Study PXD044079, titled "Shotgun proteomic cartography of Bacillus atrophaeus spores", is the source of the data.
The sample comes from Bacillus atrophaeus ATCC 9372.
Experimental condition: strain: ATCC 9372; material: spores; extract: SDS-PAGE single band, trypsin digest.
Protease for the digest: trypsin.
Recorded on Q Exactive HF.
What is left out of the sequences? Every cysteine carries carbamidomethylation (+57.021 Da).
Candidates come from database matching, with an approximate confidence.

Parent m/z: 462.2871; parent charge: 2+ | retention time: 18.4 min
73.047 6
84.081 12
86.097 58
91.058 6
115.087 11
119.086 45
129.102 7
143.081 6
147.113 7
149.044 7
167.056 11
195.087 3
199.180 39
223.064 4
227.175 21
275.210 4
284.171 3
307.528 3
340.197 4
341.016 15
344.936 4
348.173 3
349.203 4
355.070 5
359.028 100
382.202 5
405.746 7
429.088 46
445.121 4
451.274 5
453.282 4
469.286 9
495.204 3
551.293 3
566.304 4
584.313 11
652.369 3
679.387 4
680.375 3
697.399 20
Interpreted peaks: {"imm(K-NH3)": 84.081, "imm(L/I)": 86.097, "y1-H2O": 129.102, "y1": 147.113, "a2": 199.180, "b2": 227.175, "y2": 284.171, "y6-H2O²⁺": 340.197, "y6²⁺": 349.203, "y7²⁺": 405.746, "y4-H2O": 451.274, "prec-H2O²⁺": 453.282, "y4": 469.286, "y5-H2O": 566.304, "y5": 584.313, "y6-H2O": 679.387, "y6-NH3": 680.375, "y6": 697.399}
Suggested sequence: LLIDKGHK
Conf.: very strong, 99%
PTMs: none
Formula: C42H74N12O11
Share of listed intensity explained: 43%
Bonds covered: 6 of 7
Organism: Bacillus atrophaeus
Measured neutral mass: 922.560 Da
Residues the ladder does not order: K5-G6